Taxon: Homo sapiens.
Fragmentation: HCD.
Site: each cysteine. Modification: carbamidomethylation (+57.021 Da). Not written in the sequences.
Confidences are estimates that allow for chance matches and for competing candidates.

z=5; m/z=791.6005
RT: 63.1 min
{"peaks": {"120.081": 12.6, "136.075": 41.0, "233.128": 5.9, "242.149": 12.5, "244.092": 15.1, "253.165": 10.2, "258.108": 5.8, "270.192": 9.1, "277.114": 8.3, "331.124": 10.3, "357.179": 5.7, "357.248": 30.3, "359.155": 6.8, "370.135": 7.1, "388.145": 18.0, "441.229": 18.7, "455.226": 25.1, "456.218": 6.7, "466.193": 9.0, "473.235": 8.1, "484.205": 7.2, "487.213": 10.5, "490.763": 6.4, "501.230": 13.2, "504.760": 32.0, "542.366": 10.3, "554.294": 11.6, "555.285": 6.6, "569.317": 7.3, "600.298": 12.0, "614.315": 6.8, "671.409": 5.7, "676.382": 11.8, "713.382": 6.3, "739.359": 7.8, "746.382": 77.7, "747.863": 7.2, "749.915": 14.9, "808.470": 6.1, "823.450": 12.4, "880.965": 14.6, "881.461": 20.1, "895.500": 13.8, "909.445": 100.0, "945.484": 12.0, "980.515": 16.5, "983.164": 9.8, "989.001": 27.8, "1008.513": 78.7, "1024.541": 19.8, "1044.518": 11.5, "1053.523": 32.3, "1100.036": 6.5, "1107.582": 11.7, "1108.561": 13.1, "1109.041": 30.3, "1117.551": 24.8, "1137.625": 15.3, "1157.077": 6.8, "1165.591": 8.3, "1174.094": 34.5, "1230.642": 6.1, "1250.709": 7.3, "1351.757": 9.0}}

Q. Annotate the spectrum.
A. 357.25 is y3, 542.37 is y5, 671.41 is y6, 808.47 is y7, 895.50 is y8, 1024.54 is y9, 1137.63 is y10, 569.32 is y10(2+), 1250.71 is y11, 1351.76 is y12, 676.38 is y12(2+), 749.92 is y13(2+), 823.45 is y14(2+), 880.97 is y15(2+), 945.48 is y16(2+), 989.00 is y17(2+), 1053.52 is y18(2+), 1117.55 is y19(2+), 1174.09 is y20(2+), 1230.64 is y21(2+), 270.19 is b2, 746.38 is b6, 909.45 is b7, 455.23 is b7(2+), 1008.51 is b8, 504.76 is b8(2+), 1107.58 is b9, 554.29 is b9(2+), 747.86 is b13(2+), 1044.52 is y18-18(2+), 1109.04 is y19-17(2+), 253.17 is b2-17, 980.52 is a8, 242.15 is internal QI, 244.09 is internal DQ, 258.11 is internal QE, 331.12 is internal SDQ, 357.18 is internal DQI, 359.16 is internal VGSD, 388.15 is internal GSDQ, 120.08 is immonium F, 136.08 is immonium Y, 881.46 is y15(2+)+i

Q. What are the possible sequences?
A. LRPYTDYVVGSDQILQESEDFFTLIESHEGKPLK
Confidence: 99%

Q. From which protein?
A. Golgi reassembly-stacking protein 1 (GORASP1, Q9BQQ3), residues 129 to 162.